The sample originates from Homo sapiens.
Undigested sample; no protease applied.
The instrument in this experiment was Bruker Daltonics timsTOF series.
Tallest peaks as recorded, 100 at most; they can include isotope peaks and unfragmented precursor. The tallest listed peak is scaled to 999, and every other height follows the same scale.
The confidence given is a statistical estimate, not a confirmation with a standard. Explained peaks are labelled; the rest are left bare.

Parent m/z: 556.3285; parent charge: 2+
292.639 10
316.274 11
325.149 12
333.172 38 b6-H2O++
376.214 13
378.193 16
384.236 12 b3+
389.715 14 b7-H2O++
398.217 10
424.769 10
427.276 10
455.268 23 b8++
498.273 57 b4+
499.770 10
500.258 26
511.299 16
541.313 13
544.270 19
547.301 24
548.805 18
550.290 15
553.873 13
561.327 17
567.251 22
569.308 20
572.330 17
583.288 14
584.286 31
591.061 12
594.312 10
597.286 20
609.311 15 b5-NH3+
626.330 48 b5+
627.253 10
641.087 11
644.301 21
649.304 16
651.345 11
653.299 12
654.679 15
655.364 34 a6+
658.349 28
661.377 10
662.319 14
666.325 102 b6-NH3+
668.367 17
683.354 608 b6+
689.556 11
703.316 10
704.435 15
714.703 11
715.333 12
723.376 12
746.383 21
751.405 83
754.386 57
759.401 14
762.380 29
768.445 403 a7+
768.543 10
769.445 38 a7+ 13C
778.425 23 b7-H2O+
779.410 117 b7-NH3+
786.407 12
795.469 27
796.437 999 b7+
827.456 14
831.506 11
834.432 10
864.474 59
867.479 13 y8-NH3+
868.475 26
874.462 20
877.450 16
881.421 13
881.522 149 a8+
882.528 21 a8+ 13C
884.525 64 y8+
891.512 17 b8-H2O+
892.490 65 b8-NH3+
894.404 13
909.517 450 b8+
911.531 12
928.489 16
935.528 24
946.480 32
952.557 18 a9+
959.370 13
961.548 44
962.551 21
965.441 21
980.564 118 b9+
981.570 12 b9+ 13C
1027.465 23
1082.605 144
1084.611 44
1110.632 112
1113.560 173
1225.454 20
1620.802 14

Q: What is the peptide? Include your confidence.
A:
#1 QVRNQGIIAL: 0.99